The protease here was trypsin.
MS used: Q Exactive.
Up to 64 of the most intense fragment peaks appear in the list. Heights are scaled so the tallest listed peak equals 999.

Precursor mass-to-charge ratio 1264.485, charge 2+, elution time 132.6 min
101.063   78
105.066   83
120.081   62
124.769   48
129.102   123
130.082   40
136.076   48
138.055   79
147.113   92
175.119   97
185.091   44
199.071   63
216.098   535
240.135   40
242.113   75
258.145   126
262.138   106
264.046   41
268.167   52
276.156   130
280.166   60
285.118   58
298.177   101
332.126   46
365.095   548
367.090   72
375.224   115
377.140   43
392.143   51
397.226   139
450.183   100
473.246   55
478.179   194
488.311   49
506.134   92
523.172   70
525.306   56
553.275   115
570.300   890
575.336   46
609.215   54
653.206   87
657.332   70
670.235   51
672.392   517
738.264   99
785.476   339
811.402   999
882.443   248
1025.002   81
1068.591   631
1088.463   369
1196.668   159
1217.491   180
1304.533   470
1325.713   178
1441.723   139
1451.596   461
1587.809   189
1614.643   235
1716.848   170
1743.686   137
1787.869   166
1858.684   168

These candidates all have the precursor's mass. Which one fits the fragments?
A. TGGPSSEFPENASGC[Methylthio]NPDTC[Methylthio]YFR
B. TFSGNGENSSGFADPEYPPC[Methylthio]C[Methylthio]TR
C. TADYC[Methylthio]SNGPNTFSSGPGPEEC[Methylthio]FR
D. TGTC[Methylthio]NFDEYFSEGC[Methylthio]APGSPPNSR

Choose D, TGTC[Methylthio]NFDEYFSEGC[Methylthio]APGSPPNSR. Compare the matched b and y ions: 2 for A, 1 for B, 1 for C and 14 for D.

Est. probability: 99%
Annotation: 120.081: F immonium, 136.076: Y immonium, 175.119: y1, 185.091: SP internal, 242.113: b3-H2O, 264.046: C[Methylthio]N internal, 392.143: FDE internal, 473.246: y4, 506.134: b5-NH3, 523.172: b5, 553.275: y5-NH3, 570.300: y5, 653.206: b6-NH3, 657.332: y6, 670.235: b6, 811.402: y8, 882.443: y9, 1088.463: y11, 1217.491: y12, 1304.533: y13, 1451.596: y14, 1614.643: y15, 1743.686: y16
Looks chimeric with: SQC[Methylthio]IMEAEFDEKPADLPSLVEK, charge 2, m/z 1263.08; its peaks: 147.113: y1, 216.098: b2, 276.156: y2, 365.095: b3, 375.224: y3, 478.179: b4, 488.311: y4, 575.336: y5, 609.215: b5, 672.392: y6, 738.264: b6, 785.476: y7, 1068.591: y10